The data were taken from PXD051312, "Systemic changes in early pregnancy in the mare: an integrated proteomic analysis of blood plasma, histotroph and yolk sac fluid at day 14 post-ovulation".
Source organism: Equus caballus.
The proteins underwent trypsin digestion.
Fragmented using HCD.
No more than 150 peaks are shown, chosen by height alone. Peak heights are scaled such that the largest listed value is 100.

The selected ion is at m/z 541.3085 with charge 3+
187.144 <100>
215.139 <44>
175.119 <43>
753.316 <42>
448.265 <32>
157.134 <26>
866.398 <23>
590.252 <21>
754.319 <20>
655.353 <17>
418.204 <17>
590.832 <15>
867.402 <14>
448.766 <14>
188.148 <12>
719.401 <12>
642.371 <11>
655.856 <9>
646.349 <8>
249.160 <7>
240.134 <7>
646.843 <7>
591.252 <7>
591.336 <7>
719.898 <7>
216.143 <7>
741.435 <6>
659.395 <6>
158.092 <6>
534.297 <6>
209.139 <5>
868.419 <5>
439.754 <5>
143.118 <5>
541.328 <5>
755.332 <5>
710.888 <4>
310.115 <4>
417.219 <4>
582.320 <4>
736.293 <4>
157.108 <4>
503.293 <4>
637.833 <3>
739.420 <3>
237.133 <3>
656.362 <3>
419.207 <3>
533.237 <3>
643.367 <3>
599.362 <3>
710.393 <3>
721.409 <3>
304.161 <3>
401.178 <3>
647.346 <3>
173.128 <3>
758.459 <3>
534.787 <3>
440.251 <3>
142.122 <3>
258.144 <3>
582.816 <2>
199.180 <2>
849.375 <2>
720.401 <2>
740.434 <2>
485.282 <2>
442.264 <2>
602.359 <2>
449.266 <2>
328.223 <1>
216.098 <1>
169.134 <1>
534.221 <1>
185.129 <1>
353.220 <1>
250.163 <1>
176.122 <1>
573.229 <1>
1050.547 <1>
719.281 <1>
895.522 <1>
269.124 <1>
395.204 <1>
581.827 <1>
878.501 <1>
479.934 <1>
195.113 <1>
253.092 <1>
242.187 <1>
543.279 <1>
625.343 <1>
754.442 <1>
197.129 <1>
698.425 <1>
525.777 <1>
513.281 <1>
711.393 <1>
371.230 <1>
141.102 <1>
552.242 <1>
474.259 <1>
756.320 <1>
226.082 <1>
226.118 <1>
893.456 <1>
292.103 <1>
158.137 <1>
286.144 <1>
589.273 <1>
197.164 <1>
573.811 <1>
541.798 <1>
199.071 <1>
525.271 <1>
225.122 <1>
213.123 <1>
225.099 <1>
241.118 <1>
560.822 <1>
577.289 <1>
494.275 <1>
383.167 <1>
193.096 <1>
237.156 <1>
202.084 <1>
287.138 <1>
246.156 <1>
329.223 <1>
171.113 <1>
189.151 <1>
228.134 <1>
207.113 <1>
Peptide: AIKELGDHVTNLRR
Est. probability: 99%
PTMs: none
Bond coverage: 8 of 13
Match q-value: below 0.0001
Neutral mass: 1620.904 Da
Fragment matches: 175.119 (y1) | 448.265 (y7 2+) | 157.134 (a2) | 655.353 (y11 2+) | 590.832 (y10 2+) | 448.766 (y7 2+ iso1) | 719.401 (y12 2+) | 642.371 (y5-NH3) | 655.856 (y11 2+ iso1) | 646.349 (b12 2+) | 646.843 (y11-NH3 2+) | 591.336 (y10 2+ iso1) | 719.898 (y12 2+ iso1) | 741.435 (y6-NH3) | 659.395 (y5) | 158.092 (y1-NH3) | 439.754 (y7-NH3 2+) | 710.888 (y12-NH3 2+) | 310.115 (int. GDH) | 582.320 (y10-NH3 2+) | 157.108 (y1-H2O) | 656.362 (y11 2+ iso2) | 710.393 (y12-H2O 2+) | 647.346 (y11-NH3 2+ iso1) | 758.459 (y6) | 440.251 (y7-NH3 2+ iso1) | 582.816 (y10-NH3 2+ iso1) | 720.401 (y12 2+ iso2) | 485.282 (int. TNLR) | 442.264 (b4) | 449.266 (y7 2+ iso2) | 185.129 (b2) | 353.220 (int. IKE-H2O) | 176.122 (y1 iso1) | 1050.547 (y9-NH3) | 895.522 (y7) | 581.827 (y10-H2O 2+) | 878.501 (y7-NH3) | 479.934 (y12 3+) | 525.777 (y9-NH3 2+) | 711.393 (y12-NH3 2+ iso1) | 371.230 (int. IKE) | 158.137 (a2 iso1) | 213.123 (b4-NH3 2+)